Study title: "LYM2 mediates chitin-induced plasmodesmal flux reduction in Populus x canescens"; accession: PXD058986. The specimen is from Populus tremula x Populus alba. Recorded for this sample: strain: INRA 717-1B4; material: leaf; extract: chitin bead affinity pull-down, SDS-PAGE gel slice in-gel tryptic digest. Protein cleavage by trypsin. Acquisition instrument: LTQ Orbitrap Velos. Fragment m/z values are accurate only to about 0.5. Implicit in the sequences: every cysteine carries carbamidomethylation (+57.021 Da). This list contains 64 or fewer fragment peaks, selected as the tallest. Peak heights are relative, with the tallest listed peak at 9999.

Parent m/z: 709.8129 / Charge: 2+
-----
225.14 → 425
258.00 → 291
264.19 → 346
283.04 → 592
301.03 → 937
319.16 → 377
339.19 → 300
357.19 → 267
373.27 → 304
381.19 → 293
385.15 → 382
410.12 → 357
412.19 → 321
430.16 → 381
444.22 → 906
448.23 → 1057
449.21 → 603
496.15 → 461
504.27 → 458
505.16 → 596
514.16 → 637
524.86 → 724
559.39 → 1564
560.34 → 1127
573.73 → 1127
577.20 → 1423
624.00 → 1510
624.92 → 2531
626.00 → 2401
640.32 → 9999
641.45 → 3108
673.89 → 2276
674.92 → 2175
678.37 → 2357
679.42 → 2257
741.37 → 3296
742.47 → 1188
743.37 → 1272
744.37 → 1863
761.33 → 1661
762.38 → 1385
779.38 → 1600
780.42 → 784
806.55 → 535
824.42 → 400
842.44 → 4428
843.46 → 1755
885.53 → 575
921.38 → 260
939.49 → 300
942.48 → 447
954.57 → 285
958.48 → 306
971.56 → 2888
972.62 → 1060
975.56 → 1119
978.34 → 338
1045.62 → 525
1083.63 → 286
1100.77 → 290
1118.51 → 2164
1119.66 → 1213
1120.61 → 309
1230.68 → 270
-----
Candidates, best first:
  DGQFETTPVSHSGG - 99%
Chemical formula: C59H87N17O24
Calculated mass: 1417.6110 Da
Mass error: +0.2 ppm
Bond coverage: 8 of 13
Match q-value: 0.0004
Observed mass: 1417.611 Da
Order taken from the database: D1-G2, P8-V9, H11-G14
Fragment assignments: b3-H2O = 283.04; b3 = 301.03; y4-H2O = 339.19; y4 = 357.19; b4-H2O = 430.16; y5 = 444.22; b4 = 448.23; b5-H2O = 559.39; b5 = 577.20; y12 2+ = 624.00; y7 = 640.32; y7 13C = 641.45; b6 = 678.37; y8 = 741.37; y8 13C = 742.47; b7-H2O = 761.33; b7 = 779.38; b7 13C = 780.42; y9-H2O = 824.42; y9 = 842.44; y9 13C = 843.46; b9-NH3 = 958.48; y10 = 971.56; y10 13C = 972.62; b9 = 975.56; b10-NH3 = 1045.62; y11 = 1118.51; y11 13C = 1119.66